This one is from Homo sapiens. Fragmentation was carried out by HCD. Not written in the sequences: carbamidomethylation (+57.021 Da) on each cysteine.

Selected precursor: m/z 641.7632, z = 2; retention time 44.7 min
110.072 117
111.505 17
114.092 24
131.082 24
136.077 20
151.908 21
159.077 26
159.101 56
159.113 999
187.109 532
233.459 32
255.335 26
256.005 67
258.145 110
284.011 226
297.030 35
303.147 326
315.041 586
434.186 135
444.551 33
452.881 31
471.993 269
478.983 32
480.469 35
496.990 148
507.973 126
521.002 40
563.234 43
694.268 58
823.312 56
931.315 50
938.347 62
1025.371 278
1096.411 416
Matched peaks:
| m/z | ion |
|---|---|
| 110.072 | imm H |
| 131.082 | internal AS-CO |
| 159.077 | internal AS |
| 159.113 | a2 |
| 187.109 | b2 |
| 258.145 | b3 |
| 303.147 | y2 |
| 434.186 | y3 |
| 563.234 | y4 |
| 694.268 | y5 |
| 823.312 | y6 |
| 938.347 | y7 |
| 1025.371 | y8 |
| 1096.411 | y9 |
Suggested sequence: SVASDEMEMHF, probability 0.99
Modified residues: none | Monoisotopic mass: 1281.5006 Da | Error: +8.8 ppm | Backbone bonds with an ion: 8 of 10 | Species: Homo sapiens | Neutral mass: 1281.512 Da | Residues whose order the peaks leave open: S1-V2, H10-F11